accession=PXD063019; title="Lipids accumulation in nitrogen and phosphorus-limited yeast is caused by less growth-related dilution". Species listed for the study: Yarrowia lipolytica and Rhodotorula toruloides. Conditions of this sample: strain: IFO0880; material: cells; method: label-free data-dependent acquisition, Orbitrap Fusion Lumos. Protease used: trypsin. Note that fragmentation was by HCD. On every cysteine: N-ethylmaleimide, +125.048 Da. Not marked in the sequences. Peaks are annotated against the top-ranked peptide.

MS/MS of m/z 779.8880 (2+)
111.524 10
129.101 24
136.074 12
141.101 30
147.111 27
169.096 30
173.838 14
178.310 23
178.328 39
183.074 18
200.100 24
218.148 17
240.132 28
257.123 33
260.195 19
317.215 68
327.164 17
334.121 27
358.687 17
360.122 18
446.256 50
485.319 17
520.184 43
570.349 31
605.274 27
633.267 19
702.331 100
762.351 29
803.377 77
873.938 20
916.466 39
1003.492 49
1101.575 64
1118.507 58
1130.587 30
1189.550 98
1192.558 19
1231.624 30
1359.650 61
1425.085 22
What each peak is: y5 at 605.274, y6 at 702.331, y7 at 803.377, y8 at 916.466, y9 at 1003.492, y10 at 1118.507, y11 at 1189.550, y13 at 1359.650, b2 at 200.100, b3 at 257.123, b2-NH3 at 183.074
Leading candidate: AQGLADSLTPEETAR (prob. 99%)
Bond coverage: 9 of 14 | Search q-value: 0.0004 | Cleavage: one end was not made by the enzyme | Order taken from the database: A1-Q2, E11-R15